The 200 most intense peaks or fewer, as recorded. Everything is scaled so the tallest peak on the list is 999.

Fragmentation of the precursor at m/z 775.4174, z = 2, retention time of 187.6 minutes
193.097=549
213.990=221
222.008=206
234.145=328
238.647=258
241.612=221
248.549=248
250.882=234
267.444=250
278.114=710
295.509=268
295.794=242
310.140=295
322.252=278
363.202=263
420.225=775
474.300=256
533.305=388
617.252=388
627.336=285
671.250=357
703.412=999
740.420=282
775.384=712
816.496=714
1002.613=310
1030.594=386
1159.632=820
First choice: GYGIEDVIGLLWSK
Est. probability: 0.99
Mods: none
Calculated mass: 1548.8188 Da
Mass error: +0.9 ppm
Intensity explained: 54%
Protein match: Citrate lyase, subunit2 (CT1088, Q8KDG2)
Species: Chlorobaculum tepidum
Order taken from the database: G1-G3, D6-V7, G9-L10, S13-K14
Peak labels: 193.097 a2, 234.145 y2, 278.114 b3, 420.225 y3, 533.305 y4, 617.252 b6-18, 703.412 y6, 816.496 y7, 1030.594 y9, 1159.632 y10

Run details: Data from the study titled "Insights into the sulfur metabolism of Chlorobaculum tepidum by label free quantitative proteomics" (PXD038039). Sample origin: Chlorobaculum tepidum TLS. Conditions of this sample: material: whole cell lysate; time: 40 hours post incubation. The protease here was trypsin. Note that fragmentation was by HCD.